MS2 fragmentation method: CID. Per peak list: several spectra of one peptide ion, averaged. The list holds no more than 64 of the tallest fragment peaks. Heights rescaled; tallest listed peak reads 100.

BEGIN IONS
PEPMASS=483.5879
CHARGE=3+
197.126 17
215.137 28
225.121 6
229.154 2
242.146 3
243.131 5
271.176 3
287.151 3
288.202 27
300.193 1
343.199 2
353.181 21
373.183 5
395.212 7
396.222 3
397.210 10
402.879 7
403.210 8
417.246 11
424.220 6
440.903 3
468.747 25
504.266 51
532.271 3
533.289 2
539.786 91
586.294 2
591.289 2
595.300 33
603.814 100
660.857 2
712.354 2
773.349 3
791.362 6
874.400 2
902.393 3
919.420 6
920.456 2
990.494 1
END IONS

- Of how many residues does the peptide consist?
  12 residues.

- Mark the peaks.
  a2 = 215.14 | b2-H2O = 225.12 | internal IQ = 242.15 | b2 = 243.13 | y2-NH3 = 271.18 | y2 = 288.20 | a3 = 343.20 | b3-H2O = 353.18 | internal RTD = 373.18 | y6++ = 395.21 | y10+++ = 402.88 | y10+++ 13C = 403.21 | y3 = 417.25 | b4-H2O = 424.22 | y7++ = 468.75 | y8++ = 504.27 | y4 = 532.27 | y9++ = 539.79 | y10-NH3++ = 595.30 | y10++ = 603.81 | y8-NH3 = 990.49

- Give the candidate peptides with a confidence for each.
  EIQAAFRTDEIR
Match probability: 0.99